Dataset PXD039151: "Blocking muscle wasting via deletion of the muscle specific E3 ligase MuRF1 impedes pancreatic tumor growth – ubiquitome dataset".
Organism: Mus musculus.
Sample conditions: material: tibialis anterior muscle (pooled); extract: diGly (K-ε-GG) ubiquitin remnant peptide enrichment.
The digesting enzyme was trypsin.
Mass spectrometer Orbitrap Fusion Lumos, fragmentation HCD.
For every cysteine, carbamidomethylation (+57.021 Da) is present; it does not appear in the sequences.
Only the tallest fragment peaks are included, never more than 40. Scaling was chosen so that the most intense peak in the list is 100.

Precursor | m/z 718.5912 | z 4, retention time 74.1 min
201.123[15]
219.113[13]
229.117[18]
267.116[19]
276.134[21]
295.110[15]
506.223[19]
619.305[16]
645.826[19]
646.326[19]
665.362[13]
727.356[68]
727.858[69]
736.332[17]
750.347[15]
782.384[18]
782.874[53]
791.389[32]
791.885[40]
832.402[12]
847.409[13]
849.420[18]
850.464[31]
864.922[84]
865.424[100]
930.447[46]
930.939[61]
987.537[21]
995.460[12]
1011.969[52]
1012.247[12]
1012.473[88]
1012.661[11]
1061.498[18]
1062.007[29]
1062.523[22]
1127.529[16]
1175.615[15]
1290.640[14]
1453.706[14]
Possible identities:
- IDLNYMVYMFQYDSTHGKFNGTVK (prob. 99%)
Mods: none
Formula: C131H191N31O38S2
Calculated monoisotopic mass: 2870.3408 Da
Precursor mass error: -1.8 ppm
Matched intensity: 84%
Bonds covered: 12 of 23
Measured neutral mass: 2870.336 Da
Explained peaks: {"665.362": "y6", "987.537": "y9 +HGK", "1175.615": "y11 +ST", "1290.640": "y12 +D", "645.826": "y12(2+)", "1453.706": "y13 +Y", "727.356": "y13(2+)", "791.389": "y14(2+) +Q", "864.922": "y15(2+) +F", "930.447": "y16(2+) +M", "1011.969": "y17(2+) +Y", "1061.498": "y18(2+) +V", "229.117": "b2 +ID", "619.305": "b5 +LNY", "750.347": "b6 +M", "849.420": "b7 +V", "1012.473": "b8 +Y", "736.332": "b18(3+)", "782.384": "y14-H2O(2+)", "782.874": "y14-NH3(2+)", "995.460": "b8-NH3", "201.123": "a2", "267.116": "int. YM-CO", "276.134": "int. FQ", "295.110": "int. YM", "506.223": "int. DLNY", "646.326": "y12(2+) M+1", "727.858": "y13(2+) M+1", "791.885": "y14(2+) M+1", "865.424": "y15(2+) M+1", "1062.007": "y18(2+) M+1"}